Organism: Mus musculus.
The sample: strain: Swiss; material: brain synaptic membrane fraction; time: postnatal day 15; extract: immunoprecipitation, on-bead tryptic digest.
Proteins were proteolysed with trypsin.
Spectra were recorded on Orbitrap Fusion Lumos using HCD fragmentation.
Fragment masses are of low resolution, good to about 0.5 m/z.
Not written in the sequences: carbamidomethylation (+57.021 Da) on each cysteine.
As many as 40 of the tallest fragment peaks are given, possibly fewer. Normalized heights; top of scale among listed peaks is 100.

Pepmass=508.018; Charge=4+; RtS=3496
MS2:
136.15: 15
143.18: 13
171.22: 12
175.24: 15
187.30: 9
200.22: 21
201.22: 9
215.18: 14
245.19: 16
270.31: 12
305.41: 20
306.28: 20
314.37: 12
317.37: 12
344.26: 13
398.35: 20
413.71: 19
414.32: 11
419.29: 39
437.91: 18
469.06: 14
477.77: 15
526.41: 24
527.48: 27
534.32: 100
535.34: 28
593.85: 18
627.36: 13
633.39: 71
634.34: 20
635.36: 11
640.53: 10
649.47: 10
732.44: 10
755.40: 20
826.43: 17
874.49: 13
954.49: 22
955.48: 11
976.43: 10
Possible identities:
1. RLQQTQAQVDEVVDIMR, probability 0.99
Calculated monoisotopic mass: 2028.0422 Da | Intensity explained: 69% | Bond coverage: 13 of 16 | Taxon: Mus musculus | Precursor neutral mass: 2028.043 Da
What each peak is: 175.24 (y1) | 270.31 (b2) | 314.37 (b5 2+) | 317.37 (y5 2+) | 398.35 (b3) | 413.71 (b7 2+) | 419.29 (y3) | 477.77 (b8 2+) | 526.41 (b4) | 527.48 (b9 2+) | 534.32 (y4) | 535.34 (y4 isotope) | 627.36 (b5) | 633.39 (y5) | 634.34 (y5 isotope) | 640.53 (b11-H2O 2+) | 649.47 (b11 2+) | 732.44 (y6) | 755.40 (b6) | 826.43 (b7) | 954.49 (b8) | 955.48 (b8 isotope) | 976.43 (y8)